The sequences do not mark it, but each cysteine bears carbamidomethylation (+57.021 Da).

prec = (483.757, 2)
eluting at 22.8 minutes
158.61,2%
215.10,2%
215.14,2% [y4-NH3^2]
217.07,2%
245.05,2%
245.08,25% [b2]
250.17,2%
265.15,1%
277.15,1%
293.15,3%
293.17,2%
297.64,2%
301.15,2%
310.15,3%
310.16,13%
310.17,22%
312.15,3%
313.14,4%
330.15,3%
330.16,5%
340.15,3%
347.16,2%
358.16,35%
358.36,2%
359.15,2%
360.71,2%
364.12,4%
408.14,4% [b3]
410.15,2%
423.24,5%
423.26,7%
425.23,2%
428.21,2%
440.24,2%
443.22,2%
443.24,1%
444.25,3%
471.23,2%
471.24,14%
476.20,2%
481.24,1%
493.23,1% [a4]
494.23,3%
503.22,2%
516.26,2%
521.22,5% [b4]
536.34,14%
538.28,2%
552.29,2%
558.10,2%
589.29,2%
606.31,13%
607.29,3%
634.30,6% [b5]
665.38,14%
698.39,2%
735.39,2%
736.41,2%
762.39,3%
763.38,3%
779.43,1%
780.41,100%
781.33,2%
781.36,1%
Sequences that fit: {"EDYLLSVK": "80%"}
Precursor neutral mass: 965.499 Da
Likely interfering peptide: SVNELIYK (2+, m/z 483.26): b3 (301.15) | y3 (423.26) | y5 (665.38) | y6 (779.43)

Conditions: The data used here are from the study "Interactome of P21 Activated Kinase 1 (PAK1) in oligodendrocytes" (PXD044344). The sample is from Rattus norvegicus. Experimental condition: material: primary oligodendrocyte culture cells; treatment: anti-PAK1 immunoprecipitation; time: 4 days in vitro; extract: PAK1 immunoprecipitate, in-gel trypsin digest. Proteins were cut into peptides with trypsin. The instrument in this experiment was timsTOF Pro.